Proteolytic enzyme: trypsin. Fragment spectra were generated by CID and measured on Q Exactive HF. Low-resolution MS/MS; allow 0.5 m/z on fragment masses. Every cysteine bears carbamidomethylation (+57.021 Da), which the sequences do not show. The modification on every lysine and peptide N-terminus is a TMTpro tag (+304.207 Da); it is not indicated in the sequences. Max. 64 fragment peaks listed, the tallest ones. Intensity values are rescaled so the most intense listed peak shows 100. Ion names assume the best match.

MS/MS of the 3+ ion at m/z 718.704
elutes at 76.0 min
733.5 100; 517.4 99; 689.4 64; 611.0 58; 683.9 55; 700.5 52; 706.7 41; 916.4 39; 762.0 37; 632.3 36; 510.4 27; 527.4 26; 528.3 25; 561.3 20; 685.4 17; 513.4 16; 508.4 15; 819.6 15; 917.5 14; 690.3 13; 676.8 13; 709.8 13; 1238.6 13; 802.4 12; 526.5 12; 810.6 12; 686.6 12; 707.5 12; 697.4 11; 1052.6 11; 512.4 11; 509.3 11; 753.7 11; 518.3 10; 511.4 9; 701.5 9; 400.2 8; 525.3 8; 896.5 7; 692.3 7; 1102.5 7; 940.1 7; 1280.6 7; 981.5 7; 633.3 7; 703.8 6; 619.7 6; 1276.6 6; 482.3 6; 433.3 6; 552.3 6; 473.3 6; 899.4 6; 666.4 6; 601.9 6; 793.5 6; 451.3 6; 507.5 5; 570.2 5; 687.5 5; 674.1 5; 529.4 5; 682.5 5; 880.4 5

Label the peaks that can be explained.
517.4 = y5, 632.3 = y6, 689.4 = y7, 802.4 = y8, 916.4 = y9, 508.4 = y10++, 1102.5 = y11, 433.3 = b1, 793.5 = b5, 880.4 = b6, 981.5 = b7, 1052.6 = b8, 570.2 = b9++, 1238.6 = b10, 619.7 = b10++, 676.8 = b11++, 733.5 = b12++, 762.0 = b13++, 819.6 = b14++, 896.5 = b16++, 940.1 = b17++, 899.4 = y9-NH3, 561.3 = b9-H2O++, 611.0 = b10-H2O++, 810.6 = b14-H2O++, 518.3 = y5 iso1, 633.3 = y6 iso1, 690.3 = y7 iso1, 917.5 = y9 iso1

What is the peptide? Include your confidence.
#1 QSSVSSTASVNLGDPGSTR (confidence 99%)